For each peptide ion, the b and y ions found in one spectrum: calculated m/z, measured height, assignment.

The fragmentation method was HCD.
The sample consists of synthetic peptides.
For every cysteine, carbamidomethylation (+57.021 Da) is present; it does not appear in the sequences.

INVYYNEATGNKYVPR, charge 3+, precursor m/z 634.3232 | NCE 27
175.119/2 = y1
186.124/5 = y3(2+)
228.134/54 = b2
272.172/10 = y2
327.203/12 = b3
371.240/3 = y3
417.235/1 = y7(2+)
467.759/1 = y8(2+)
490.266/1 = b4
503.277/3 = y9(2+)
534.303/4 = y4
567.799/4 = y10(2+)
624.820/22 = y11(2+)
662.398/2 = y5
706.352/76 = y12(2+)
765.865/1 = b13(2+)
767.372/1 = b6
776.441/1 = y6
787.884/100 = y13(2+)
833.463/5 = y7
837.418/67 = y14(2+)
894.439/33 = y15(2+)
934.510/7 = y8
1005.548/6 = y9
1134.590/2 = y10
1248.633/3 = y11
1411.696/2 = y12

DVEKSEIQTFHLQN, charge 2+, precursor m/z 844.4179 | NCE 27
133.061/3 = y1
215.103/41 = b2
261.119/35 = y2
344.145/28 = b3
374.203/22 = y3
472.240/16 = b4
511.262/57 = y4
559.272/23 = b5
657.820/75 = b11(2+)
658.331/52 = y5
672.849/50 = y11(2+)
688.315/31 = b6
714.362/45 = b12(2+)
737.370/40 = y12(2+)
759.378/41 = y6
778.391/100 = b13(2+)
786.904/15 = y13(2+)
801.399/26 = b7
887.437/39 = y7
929.457/13 = b8
1000.521/31 = y8
1030.505/7 = b9
1129.564/20 = y9
1177.573/17 = b10
1216.596/61 = y10
1314.632/15 = b11
1344.691/8 = y11
1427.717/9 = b12
1473.733/3 = y12

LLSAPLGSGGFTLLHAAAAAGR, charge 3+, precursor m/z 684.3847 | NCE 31
175.119/12 = y1
227.175/27 = b2
232.140/2 = y2
303.178/3 = y3
314.207/17 = b3
362.696/4 = y8(2+)
374.215/4 = y4
385.245/2 = b4
445.252/3 = y5
516.289/11 = y6
526.304/4 = y11(2+)
587.326/14 = y7
628.349/3 = y13(2+)
656.860/16 = y14(2+)
700.376/10 = y15(2+)
724.385/19 = y8
728.886/43 = y16(2+)
785.428/15 = y17(2+)
833.955/100 = y18(2+)
837.469/12 = y9
839.470/3 = b18(2+)
869.473/10 = y19(2+)
912.989/19 = y20(2+)
950.553/4 = y10
969.531/3 = y21(2+)
1051.601/6 = y11
1255.691/3 = y13
1312.712/3 = y14
1399.744/2 = y15
1456.766/4 = y16

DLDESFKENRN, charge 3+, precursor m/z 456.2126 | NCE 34
133.061/33 = y1
229.118/28 = b2
289.162/6 = y2
330.675/21 = y5(2+)
344.145/3 = b3
403.205/28 = y3
404.209/21 = y6(2+)
447.725/45 = y7(2+)
512.246/28 = y8(2+)
532.247/52 = y4
569.760/100 = y9(2+)
626.302/6 = y10(2+)
660.342/36 = y5
807.411/13 = y6
894.443/12 = y7

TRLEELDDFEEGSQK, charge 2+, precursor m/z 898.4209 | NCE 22
147.113/17 = y1
275.171/12 = y2
362.203/11 = y3
419.225/62 = y4
500.283/21 = b4
548.267/47 = y5
629.325/21 = b5
677.310/15 = y6
717.823/8 = b12(2+)
742.409/14 = b6
824.378/96 = y7
825.368/39 = b14(2+)
857.436/100 = b7
939.405/96 = y8
972.463/88 = b8
1054.432/15 = y9
1119.532/14 = b9
1167.516/15 = y10
1296.559/19 = y11
1377.617/44 = b11
1521.670/16 = b13
1649.729/19 = b14